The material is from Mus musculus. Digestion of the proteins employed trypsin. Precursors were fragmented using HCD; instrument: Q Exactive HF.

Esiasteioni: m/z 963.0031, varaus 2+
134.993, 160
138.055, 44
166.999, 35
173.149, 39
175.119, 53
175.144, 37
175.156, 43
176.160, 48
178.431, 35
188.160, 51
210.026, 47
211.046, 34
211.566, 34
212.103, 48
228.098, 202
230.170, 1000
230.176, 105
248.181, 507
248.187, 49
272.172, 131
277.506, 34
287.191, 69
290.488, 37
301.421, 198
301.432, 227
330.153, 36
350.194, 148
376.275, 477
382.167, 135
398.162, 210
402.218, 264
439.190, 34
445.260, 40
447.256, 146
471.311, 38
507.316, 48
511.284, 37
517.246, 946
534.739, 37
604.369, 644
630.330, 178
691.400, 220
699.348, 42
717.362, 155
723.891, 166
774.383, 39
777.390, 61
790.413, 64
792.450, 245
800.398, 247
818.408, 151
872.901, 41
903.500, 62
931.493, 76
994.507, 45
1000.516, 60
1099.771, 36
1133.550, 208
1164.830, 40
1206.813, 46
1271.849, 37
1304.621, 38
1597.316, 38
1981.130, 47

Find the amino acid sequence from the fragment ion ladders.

Precursor m/z 963.0031, charge 2+, neutral mass 1923.992 Da.

y series | from C-terminus | start H2O + H+ (19.018):
y1 376.275: +357.257 = K(+229.16)
y2 507.316: +131.041 = M
y3 604.369: +97.053 = P
y4 691.400: +87.031 = S
y5 792.450: +101.050 = T
y7 994.507: +202.057 = perhaps D + S (order unknown)
Step from the final y ion to the whole peptide (MH+): 930.49 = a gap that this step does not resolve

For the b series, read from the N-terminus and start from a proton (1.007):
b1 287.191: +286.184 = G with the terminal +229.16
b2 402.218: +115.027 = maybe D
b3 517.246: +115.028 = D
b4 630.330: +113.084 = L/I
b5 717.362: +87.032 = S
b6 818.408: +101.046 = T
b7 931.493: +113.085 = L/I
b9 1133.550: +202.057 = perhaps D + S (order unknown)

The steps fix [+229.1629]-G<115.027>DLSTL<202.057>TSPMK[+229.1629], where a mass stands for residues that they leave open. L stands for leucine or isoleucine, which have the same mass.

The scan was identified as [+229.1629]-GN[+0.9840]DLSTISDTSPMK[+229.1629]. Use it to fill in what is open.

The gap of 115.027 is N[+0.9840], calculated 115.027.
The gap of 202.057 is SD, calculated 202.059.
Calculated mass 1923.987 Da; observed 1923.992 Da.

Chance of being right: 0.99
Peak identities: {"tag ion": 230.170, "b1": 287.191, "y1": 376.275, "b2": 402.218, "y2": 507.316, "b3": 517.246, "y3": 604.369, "b4": 630.330, "y4": 691.400, "b5-H2O": 699.348, "b5": 717.362, "a6": 790.413, "y5": 792.450, "b6-H2O": 800.398, "b6": 818.408, "a7": 903.500, "b7": 931.493, "y7": 994.507, "b8-H2O": 1000.516, "b9": 1133.550}